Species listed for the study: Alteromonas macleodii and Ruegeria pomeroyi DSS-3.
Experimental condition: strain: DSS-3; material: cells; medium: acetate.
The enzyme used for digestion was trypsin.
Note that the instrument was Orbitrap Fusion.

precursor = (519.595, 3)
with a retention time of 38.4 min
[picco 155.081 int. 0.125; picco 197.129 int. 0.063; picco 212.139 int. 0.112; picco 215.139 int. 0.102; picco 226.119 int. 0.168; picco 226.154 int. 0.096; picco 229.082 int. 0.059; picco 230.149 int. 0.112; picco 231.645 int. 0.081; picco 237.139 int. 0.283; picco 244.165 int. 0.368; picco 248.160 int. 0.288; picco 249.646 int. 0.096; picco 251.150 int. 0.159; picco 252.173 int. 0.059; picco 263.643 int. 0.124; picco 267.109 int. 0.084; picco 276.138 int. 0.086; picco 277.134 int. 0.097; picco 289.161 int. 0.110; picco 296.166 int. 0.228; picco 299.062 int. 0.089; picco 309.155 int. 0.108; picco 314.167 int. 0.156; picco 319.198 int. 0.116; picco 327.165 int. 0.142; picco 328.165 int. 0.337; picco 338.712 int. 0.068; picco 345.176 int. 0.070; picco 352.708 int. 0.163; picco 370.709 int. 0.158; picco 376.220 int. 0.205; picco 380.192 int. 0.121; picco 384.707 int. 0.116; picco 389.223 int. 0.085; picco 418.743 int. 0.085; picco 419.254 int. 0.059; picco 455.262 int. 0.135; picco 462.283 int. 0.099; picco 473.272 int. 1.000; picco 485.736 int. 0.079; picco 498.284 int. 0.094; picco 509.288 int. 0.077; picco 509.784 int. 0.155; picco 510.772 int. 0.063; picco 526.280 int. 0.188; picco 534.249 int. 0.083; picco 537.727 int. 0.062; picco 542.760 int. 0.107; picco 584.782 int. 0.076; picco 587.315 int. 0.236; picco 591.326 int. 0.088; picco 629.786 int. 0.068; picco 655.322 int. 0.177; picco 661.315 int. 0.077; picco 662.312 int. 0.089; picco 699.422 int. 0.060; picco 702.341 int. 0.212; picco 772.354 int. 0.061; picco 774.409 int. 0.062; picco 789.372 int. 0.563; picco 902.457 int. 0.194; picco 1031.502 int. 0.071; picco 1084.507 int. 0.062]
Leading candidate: M(+15.99)KLHELSDNPGATK
Conf.: 99%
Next best: none
Mods: oxidation on M1; Monoisotopic mass: 1555.7664 Da; Bond coverage: 11 of 13; From protein: Large ribosomal subunit protein uL15 (rplO, Q5LW38); Neutral mass: 1555.763 Da
Peak identities: 473.27 -> y5, 789.37 -> y8, 328.17 -> b5^2, 248.16 -> y2, 237.14 -> y5^2, 587.32 -> y6, 702.34 -> y7, 376.22 -> y4, 902.46 -> y9, 526.28 -> b4, 655.32 -> b5, 226.12 -> int(PGA), 251.15 -> int(LH), 327.17 -> int(PGAT), 455.26 -> y5-H2O, 155.08 -> int(PG), 263.64 -> b4^2, 380.19 -> int(LHE), 384.71 -> b6^2, 319.20 -> y3, 230.15 -> y2-H2O, 212.14 -> b2-CH4SO, 542.76 -> b9^2, 462.28 -> b4-CH4SO, 498.28 -> a4, 591.33 -> b5-CH4SO, 276.14 -> b2, 389.22 -> b3, 267.11 -> int(HE), 534.25 -> b9-NH3^2, 485.74 -> b8^2, 584.78 -> y11^2, 1031.50 -> y10, 1084.51 -> b9, 772.35 -> y8-NH3